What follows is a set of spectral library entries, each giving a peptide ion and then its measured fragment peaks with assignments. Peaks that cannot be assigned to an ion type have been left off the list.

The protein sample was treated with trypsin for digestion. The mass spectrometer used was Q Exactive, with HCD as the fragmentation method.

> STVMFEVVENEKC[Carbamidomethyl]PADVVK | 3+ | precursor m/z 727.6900
m/z=104.053, I=0.13 [imm M]
m/z=120.081, I=0.28 [imm F]
m/z=129.102, I=0.90 [y1-H2O]
m/z=130.087, I=0.28 [y1-NH3]
m/z=147.113, I=0.48 [y1]
m/z=161.091, I=0.28 [a2]
m/z=171.077, I=0.25 [b2-H2O]
m/z=173.129, I=0.15 [y3 2+]
m/z=189.088, I=0.43 [b2]
m/z=246.183, I=0.26 [y2]
m/z=270.144, I=1.00 [b3-H2O]
m/z=288.157, I=0.39 [b3]
m/z=376.186, I=0.19 [internal-FEV]
m/z=408.158, I=0.26 [internal-MFE]
m/z=628.367, I=0.44 [y6]
m/z=685.355, I=0.22 [y12-H2O 2+]
m/z=694.345, I=0.19 [y12 2+]
m/z=743.880, I=0.21 [y13 2+]
m/z=788.399, I=0.21 [y7]
m/z=808.409, I=0.15 [y14 2+]
m/z=881.938, I=0.45 [y15 2+]
m/z=916.510, I=0.16 [y8]
m/z=947.469, I=0.19 [y16 2+]
m/z=1288.622, I=0.28 [y11]
Confidence: confident